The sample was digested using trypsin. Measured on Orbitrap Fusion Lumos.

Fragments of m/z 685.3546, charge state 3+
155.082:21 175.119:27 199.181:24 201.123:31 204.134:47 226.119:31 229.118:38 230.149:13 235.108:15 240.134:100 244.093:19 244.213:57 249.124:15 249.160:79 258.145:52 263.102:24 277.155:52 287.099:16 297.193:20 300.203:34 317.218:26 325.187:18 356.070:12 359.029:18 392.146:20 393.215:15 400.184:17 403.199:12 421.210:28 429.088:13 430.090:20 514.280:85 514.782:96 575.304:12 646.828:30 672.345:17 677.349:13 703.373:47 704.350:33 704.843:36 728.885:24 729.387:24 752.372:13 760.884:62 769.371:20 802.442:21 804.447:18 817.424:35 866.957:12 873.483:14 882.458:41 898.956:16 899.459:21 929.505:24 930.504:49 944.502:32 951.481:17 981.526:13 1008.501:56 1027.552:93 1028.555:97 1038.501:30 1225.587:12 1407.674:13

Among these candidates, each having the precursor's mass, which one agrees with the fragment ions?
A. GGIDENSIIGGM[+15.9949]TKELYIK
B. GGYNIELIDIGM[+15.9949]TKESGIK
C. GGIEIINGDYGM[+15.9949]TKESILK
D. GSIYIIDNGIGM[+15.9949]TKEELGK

Chosen: D (GSIYIIDNGIGM[+15.9949]TKEELGK).

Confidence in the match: 99%
Fragment ions:
ion	m/z
y2	204.134
y3	317.218
y5	575.304
y7	804.447
y8	951.481
y9	1008.501
y12 2+	646.828
y13	1407.674
y14 2+	760.884
y15 2+	817.424
y16 2+	898.956
b3	258.145
b4	421.210
y9-CH4SO	944.502
y14-CH4SO 2+	728.885
y14-NH3 2+	752.372
y16-CH4SO 2+	866.957
b3-H2O	240.134
b4-H2O	403.199
a3	230.149
a4	393.215
internal DNG	287.099
internal IDNG	400.184
y14-CH4SO 2+ isotope	729.387
y16 2+ isotope	899.459
Probable co-eluting peptide: IDIPGAVSEAQLR [z=2] - y1 175.119, b2 229.118, y6 703.373, y7 802.442, y8 873.483, b9 882.458, y9 930.504, y10 1027.552